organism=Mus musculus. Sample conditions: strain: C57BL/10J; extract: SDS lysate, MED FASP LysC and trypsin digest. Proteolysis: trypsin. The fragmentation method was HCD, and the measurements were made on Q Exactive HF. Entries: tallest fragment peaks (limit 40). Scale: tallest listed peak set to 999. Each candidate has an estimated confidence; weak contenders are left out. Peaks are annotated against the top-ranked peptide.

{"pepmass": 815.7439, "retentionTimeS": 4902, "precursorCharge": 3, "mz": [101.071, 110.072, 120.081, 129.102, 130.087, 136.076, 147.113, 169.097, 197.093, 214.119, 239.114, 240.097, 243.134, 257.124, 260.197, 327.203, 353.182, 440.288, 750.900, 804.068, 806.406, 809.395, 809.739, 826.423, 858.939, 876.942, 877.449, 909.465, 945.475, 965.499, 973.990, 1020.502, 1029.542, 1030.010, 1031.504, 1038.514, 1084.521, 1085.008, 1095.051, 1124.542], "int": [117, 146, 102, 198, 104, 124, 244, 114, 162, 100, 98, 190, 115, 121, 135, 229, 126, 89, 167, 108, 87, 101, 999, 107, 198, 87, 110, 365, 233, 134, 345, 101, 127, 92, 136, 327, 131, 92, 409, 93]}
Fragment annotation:
m/z 147.113: y1+
m/z 260.197: y2+
m/z 1029.542: y9+
m/z 750.900: y13++
m/z 858.939: y15++
m/z 909.465: y16++
m/z 973.990: y17++
m/z 1038.514: y18++
m/z 1095.051: y19++
m/z 257.124: b2+
m/z 129.102: y1-H2O+
m/z 130.087: y1-NH3+
m/z 1030.010: y18-NH3++
m/z 239.114: b2-H2O+
m/z 240.097: b2-NH3+
m/z 353.182: b3-NH3+
m/z 1084.521: b19-H2O++
m/z 1085.008: b19-NH3++
m/z 101.071: a1+
m/z 809.739: parent-H2O+++
m/z 243.134: int(LE)
Interpretation: QQLEETSEIRSDLGQLDNEIK - very likely, 90%
Modified residues: none; Chemical formula: C101H169N29O41; Precursor error: +2.8 ppm; Intensity explained: 67%; Cleavages seen: 9 of 20; Protein's organism: Mus musculus; Observed mass: 2444.210 Da; Residues the ladder does not order: S7-E8, I9-D12, L13-E19